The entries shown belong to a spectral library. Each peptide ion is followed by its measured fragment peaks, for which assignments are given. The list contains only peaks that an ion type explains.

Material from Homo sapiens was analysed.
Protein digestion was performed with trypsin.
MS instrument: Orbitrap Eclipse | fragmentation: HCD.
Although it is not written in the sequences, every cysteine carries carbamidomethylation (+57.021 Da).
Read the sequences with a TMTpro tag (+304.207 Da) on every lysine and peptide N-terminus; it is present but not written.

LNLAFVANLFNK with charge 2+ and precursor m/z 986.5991
- 120.081 (134) Imm-F;
- 186.087 (63) internal AN;
- 200.139 (68) internal NL-CO;
- 228.134 (130) internal NL;
- 285.156 (42) internal VAN;
- 299.171 (125) internal NLA;
- 305.214 (571) whole tag;
- 318.181 (62) internal AFV;
- 390.304 (338) a1;
- 418.299 (564) b1;
- 446.239 (55) internal NLAF;
- 451.320 (451) y1;
- 504.347 (115) a2;
- 532.342 (763) b2;
- 548.337 (36) y2-NH3;
- 565.363 (368) y2;
- 617.431 (324) a3;
- 645.426 (706) b3;
- 688.467 (94) a4;
- 699.437 (50) b4-NH3;
- 712.432 (401) y3;
- 716.463 (999) b4;
- 825.516 (134) y4;
- 835.536 (190) a5;
- 863.531 (731) b5;
- 934.605 (70) a6;
- 939.558 (156) y5;
- 962.600 (408) b6;
- 1010.596 (172) y6;
- 1033.636 (245) b7;
- 1109.661 (88) y7;
- 1147.677 (210) b8;
- 1256.730 (55) y8;
- 1260.761 (63) b9;
- 1327.769 (48) y9
ID confidence: 0.99